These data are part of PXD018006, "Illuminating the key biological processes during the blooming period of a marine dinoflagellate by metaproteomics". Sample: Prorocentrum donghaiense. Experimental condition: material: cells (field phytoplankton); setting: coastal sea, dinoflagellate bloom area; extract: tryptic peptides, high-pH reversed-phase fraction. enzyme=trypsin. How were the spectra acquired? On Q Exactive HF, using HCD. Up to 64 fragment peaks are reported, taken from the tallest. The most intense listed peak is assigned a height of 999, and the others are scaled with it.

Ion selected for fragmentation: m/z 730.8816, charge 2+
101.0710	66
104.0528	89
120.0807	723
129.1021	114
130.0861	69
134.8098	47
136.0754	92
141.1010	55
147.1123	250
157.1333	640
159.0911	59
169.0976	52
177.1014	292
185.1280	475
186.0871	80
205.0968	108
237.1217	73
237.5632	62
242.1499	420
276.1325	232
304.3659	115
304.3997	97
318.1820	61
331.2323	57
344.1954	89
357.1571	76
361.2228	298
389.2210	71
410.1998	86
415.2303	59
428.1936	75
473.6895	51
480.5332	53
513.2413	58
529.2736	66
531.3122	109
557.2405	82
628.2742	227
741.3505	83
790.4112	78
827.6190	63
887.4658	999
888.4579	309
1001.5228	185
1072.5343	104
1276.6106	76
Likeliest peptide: ALGFANPGAMAEAIK, 0.99
Molecular formula: C65H105N17O19S; Calculated monoisotopic mass: 1459.7493 Da; Matched intensity: 76%; Backbone bonds with an ion: 9 of 14; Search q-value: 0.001; From protein: arginine--tRNA ligase (PCOR1329_LOCUS47273, A0ABN9UCA8); Protein positions: 57-71; Neutral mass: 1459.749 Da; Order not fixed by the main ion series: A1-L2, G8-M10, A11-E12, A13-I14
Ions assigned: 147.1123 -> y(1), 331.2323 -> y(3), 531.3122 -> y(5), 790.4112 -> y(8), 887.4658 -> y(9), 1001.5228 -> y(10), 1072.5343 -> y(11), 1276.6106 -> y(13), 185.1280 -> b(2), 242.1499 -> b(3), 389.2210 -> b(4), 129.1021 -> y(1)-H2O, 130.0861 -> y(1)-NH3, 157.1333 -> a(2), 361.2228 -> a(4), 177.1014 -> internal GF-CO, 186.0871 -> internal AN, 205.0968 -> internal GF, 276.1325 -> internal GFA, 318.1820 -> internal LGF, 357.1571 -> internal PGAM, 428.1936 -> internal PGAMA, 557.2405 -> internal PGAMAE, 104.0528 -> immonium M, 120.0807 -> immonium F